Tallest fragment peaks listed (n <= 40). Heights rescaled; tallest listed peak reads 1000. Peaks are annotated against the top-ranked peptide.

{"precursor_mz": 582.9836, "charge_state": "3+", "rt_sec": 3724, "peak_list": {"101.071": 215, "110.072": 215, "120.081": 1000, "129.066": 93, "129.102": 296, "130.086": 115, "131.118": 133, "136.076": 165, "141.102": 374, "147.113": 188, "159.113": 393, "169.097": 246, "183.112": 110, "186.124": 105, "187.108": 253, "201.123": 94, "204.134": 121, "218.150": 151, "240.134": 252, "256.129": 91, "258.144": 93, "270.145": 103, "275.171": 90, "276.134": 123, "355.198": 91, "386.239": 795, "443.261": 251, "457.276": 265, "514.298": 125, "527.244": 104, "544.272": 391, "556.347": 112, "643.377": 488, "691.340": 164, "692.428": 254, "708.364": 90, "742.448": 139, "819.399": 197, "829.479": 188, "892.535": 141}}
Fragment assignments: y1 = 147.113 | y2 = 218.150 | y4 = 386.239 | y5 = 457.276 | y6 = 556.347 | y7 = 643.377 | y8 = 742.448 | y9 = 829.479 | b1 = 186.124 | b4 = 544.272 | b5 = 691.340 | b6 = 819.399 | y1-H2O = 129.102 | y1-NH3 = 130.086 | y2-NH3 = 201.123 | b2-NH3 = 270.145 | b4-NH3 = 527.244 | int(AP-CO) = 141.102 | int(VS-CO) = 159.113 | int(AP) = 169.097 | int(VS) = 187.108 | int(APA) = 240.134 | int(SVA) = 258.144 | int(QF) = 276.134 | int(SVAP) = 355.198 | immonium Q = 101.071 | immonium F = 120.081
Suggested sequence: (cam)-KTEQFQVSVSVAPAAK
Estimated confidence: 0.85
Close rivals: something unlisted 0.15
Formula: C77H127N21O25
Theoretical neutral mass: 1745.9312 Da
Matched intensity: 79%
Bonds covered: 12 of 15
Protein match: Inter-alpha-trypsin inhibitor heavy chain H4 (ITIH4, Q3T052)
Order taken from the database: T2-Q4, P13-A14

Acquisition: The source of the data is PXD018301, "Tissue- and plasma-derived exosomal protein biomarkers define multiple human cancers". Species listed for the study: Homo sapiens and Mus musculus. The study profiles the proteome of exosomes and exomeres from cancer cell lines, tissue explants, plasma and other bodily fluids to find pan-exosome markers and cancer-specific exosomal protein biomarkers. Conditions of this sample: strain: Pan02 (pancreatic cancer cell line); material: exosomes from cell culture supernatant; extract: sequential ultracentrifugation, tryptic digest. The digest was prepared with trypsin. The method of fragmentation was HCD.